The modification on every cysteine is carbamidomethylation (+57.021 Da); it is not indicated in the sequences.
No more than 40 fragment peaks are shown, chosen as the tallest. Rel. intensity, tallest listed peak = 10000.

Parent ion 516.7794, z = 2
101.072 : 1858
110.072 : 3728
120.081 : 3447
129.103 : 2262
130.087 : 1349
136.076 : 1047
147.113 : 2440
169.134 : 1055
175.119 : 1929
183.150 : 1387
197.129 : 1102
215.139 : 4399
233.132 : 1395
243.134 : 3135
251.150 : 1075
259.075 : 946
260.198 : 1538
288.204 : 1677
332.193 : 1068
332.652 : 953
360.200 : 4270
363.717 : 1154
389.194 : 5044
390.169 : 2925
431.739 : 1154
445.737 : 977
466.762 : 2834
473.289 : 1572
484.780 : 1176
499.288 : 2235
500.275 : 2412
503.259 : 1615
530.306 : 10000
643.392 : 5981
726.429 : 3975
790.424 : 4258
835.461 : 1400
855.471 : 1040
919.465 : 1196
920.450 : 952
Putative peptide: LEM[Oxidation]LGIGQR - 0.99
Modified residues: oxidation on M3; Chemical formula: C43H77N13O14S; Mass error: +0.9 ppm; Backbone bonds with an ion: 7 of 8; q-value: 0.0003; Protein match: Methionine adenosyltransferase 2 subunit beta (MAT2B, A0A8V0Y736); Location: 326-334; Taxon: Gallus gallus; Precursor neutral mass: 1031.544 Da
Explained peaks:
m/z 175.119: y1
m/z 360.200: y3
m/z 473.289: y4
m/z 530.306: y5
m/z 643.392: y6
m/z 790.424: y7
m/z 919.465: y8
m/z 243.134: b2
m/z 390.169: b3
m/z 503.259: b4
m/z 726.429: y7-64
m/z 855.471: y8-64
m/z 215.139: a2
m/z 484.780: p-64^2
m/z 101.072: immonium Q

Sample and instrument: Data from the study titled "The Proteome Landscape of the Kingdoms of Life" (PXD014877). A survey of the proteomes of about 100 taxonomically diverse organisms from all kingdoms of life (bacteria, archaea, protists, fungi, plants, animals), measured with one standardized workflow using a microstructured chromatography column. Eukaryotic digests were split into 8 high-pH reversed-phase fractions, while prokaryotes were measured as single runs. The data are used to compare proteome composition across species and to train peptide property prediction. Sample conditions: organism: Gallus gallus; fraction: high-pH fraction 7. Digestion protease: trypsin. The peptide ions were fragmented by HCD; the mass spectrometer was Q Exactive.